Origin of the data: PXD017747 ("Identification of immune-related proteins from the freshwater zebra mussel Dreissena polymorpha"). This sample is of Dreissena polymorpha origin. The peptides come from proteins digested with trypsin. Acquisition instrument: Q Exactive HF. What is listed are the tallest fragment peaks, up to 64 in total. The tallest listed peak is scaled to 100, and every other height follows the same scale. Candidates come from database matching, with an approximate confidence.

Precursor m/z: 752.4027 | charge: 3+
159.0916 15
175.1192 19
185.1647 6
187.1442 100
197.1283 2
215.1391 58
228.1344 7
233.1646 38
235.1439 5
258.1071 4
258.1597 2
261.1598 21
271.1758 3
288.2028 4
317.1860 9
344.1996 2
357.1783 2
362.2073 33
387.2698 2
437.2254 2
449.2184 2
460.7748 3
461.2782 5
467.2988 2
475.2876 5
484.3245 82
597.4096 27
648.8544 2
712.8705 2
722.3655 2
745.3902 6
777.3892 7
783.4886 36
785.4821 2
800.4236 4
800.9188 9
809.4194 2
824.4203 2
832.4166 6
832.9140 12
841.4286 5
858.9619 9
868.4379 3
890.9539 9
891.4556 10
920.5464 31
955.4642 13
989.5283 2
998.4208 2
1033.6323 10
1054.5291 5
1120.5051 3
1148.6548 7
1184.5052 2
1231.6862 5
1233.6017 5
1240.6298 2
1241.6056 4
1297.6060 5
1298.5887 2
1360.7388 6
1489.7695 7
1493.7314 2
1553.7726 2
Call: TLFIVQEEM[Oxidation]DLHWIPVIR (confidence 99%)
Modifications: oxidation on M9
Precursor mass error: +1.9 ppm
Explained intensity: 86%
Bond coverage: 15 of 17
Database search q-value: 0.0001
Protein's organism: Dreissena polymorpha
Neutral mass: 2254.186 Da
Peak identities: 159.0916 immonium W, 175.1192 y1, 187.1442 a2, 197.1283 b2-H2O, 215.1391 b2, 228.1344 int(VQ), 233.1646 int(LF-CO), 258.1071 int(QE), 261.1598 int(LF), 271.1758 y2-NH3, 288.2028 y2, 344.1996 b3-H2O, 357.1783 int(VQE), 362.2073 b3, 387.2698 y3, 460.7748 y7(2+), 467.2988 y4-NH3, 475.2876 b4, 484.3245 y4, 597.4096 y5, 712.8705 y11(2+), 745.3902 y12-CH4SO(2+), 777.3892 y12(2+), 783.4886 y6, 809.4194 y13-CH4SO(2+), 832.4166 y13-H2O(2+), 832.9140 y13-NH3(2+), 841.4286 y13(2+), 858.9619 y14-CH4SO(2+), 890.9539 y14(2+), 891.4556 y14(2+) 13C, 920.5464 y7, 1033.6323 y8, 1148.6548 y9, 1231.6862 y10-CH4SO, 1360.7388 y11-CH4SO, 1489.7695 y12-CH4SO, 1553.7726 y12